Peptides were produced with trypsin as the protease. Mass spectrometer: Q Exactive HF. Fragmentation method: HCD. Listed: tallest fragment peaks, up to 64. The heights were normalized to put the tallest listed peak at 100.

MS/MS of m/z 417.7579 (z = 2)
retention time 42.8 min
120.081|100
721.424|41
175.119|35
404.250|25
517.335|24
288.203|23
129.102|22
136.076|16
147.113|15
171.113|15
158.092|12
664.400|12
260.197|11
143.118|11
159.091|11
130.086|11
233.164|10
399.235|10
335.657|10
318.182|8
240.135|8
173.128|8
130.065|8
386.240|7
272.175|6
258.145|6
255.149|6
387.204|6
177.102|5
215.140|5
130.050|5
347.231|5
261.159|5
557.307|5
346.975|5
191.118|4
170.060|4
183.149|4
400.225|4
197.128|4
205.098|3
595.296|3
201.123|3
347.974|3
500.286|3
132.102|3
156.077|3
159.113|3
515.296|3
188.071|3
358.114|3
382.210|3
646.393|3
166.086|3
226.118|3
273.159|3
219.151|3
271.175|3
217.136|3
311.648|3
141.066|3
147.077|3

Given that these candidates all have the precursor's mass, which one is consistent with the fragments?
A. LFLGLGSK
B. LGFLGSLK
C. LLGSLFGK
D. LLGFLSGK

Pick B, LGFLGSLK. How many b and y ions match? 4 for A, 9 for B, 2 for C and 3 for D.

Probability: 99%
Matched peaks:
mz,ion
120.081,imm F
129.102,y(1)-H2O
130.086,y(1)-NH3
143.118,a(2)
147.113,y(1)
171.113,b(2)
173.128,int. SL-CO
177.102,int. GF-CO
201.123,int. SL
205.098,int. GF
233.164,int. FL-CO
240.135,int. LGS-H2O
258.145,int. LGS
260.197,y(2)
261.159,int. FL
318.182,b(3)
347.231,y(3)
386.240,y(4)-H2O
404.250,y(4)
517.335,y(5)
557.307,b(6)-H2O
646.393,y(6)-H2O
664.400,y(6)
721.424,y(7)